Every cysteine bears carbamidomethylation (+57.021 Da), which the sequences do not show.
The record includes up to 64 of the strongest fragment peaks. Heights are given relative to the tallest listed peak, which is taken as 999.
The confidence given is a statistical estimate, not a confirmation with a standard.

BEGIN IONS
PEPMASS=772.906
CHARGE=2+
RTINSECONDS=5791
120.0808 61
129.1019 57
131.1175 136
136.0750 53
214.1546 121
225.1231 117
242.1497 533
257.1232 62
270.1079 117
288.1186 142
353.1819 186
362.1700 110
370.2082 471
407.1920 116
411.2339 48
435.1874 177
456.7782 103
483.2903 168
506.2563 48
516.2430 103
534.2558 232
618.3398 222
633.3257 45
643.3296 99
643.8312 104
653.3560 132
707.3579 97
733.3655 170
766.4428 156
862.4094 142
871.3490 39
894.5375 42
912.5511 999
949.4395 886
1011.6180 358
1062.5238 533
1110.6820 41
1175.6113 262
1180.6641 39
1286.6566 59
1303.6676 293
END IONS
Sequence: IQQLLSEDCAVLR
Posterior probability: 0.99
Could also be: none in contention
PTMs: only the fixed ones
Chemical formula: C65H113N19O22S
Theoretical neutral mass: 1543.8028 Da
Bonds covered: 7 of 12
Species: Caenorhabditis elegans
Neutral mass: 1543.797 Da
Residues the ladder does not order: I1-Q2, C9-R13
Fragment assignments:
| m/z | ion |
|---|---|
| 214.1546 | a2 |
| 225.1231 | b2-NH3 |
| 242.1497 | b2 |
| 257.1232 | internal QQ |
| 353.1819 | b3-NH3 |
| 370.2082 | b3 |
| 483.2903 | b4 |
| 618.3398 | y5 |
| 643.3296 | y11-H2O 2+ |
| 643.8312 | y11-H2O 2+ isotope |
| 707.3579 | y12-H2O 2+ |
| 733.3655 | y6 |
| 862.4094 | y7 |
| 949.4395 | y8 |
| 1062.5238 | y9 |
| 1175.6113 | y10 |
| 1303.6676 | y11 |

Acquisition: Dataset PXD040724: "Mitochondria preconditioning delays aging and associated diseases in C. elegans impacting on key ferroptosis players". Sampled organism(s): Caenorhabditis elegans. Protease for the digest: trypsin. What were the spectra measured on? Q Exactive.